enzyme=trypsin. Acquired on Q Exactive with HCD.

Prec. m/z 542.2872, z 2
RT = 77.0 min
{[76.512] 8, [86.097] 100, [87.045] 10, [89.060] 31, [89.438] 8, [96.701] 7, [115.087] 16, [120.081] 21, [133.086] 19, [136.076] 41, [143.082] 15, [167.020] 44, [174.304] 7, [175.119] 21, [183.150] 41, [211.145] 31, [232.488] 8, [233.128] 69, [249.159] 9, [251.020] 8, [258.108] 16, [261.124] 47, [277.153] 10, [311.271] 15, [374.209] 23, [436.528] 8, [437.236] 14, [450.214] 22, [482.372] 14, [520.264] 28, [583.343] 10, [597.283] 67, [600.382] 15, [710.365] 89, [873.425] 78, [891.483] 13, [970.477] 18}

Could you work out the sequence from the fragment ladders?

Precursor neutral mass is 1082.560 Da (m/z 542.2872, charge state 2+).

Reading the y ions from the C-terminus, with water plus a proton (19.018) as the start:
y1 175.119: +156.101 = R
y 450.214: +275.095 = a gap that fits M(+15.99) + Q (order open)
y 597.283: +147.069 = F
y 710.365: +113.082 = L/I
y 873.425: +163.060 = Y
y 970.477: +97.052 = P
Step from the last y ion to MH+: 113.09 = L/I

b series (read from the N-terminus; start 1.007, a proton):
b2 211.145: +210.138 = a gap that fits L/I + P (order open)
b3 374.209: +163.064 = Y

Combined: LPYLF<gap 275.095>R. These steps give only the mass of each gap. Leu and Ile weigh the same, so both are written L.

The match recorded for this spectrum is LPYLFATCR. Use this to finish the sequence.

ATC accounts for the 275.095 gap (calc. 275.094).
The peptide's calculated mass is 1082.558 Da.

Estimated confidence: 99%
Assignments: 86.097 -> Imm-L/I; 120.081 -> Imm-F; 136.076 -> Imm-Y; 175.119 -> y1; 183.150 -> a2; 211.145 -> b2; 233.128 -> PY-CO internal; 249.159 -> YL-CO internal; 261.124 -> PY internal; 277.153 -> YL internal; 374.209 -> b3; 450.214 -> y4; 597.283 -> y5; 710.365 -> y6; 873.425 -> y7; 970.477 -> y8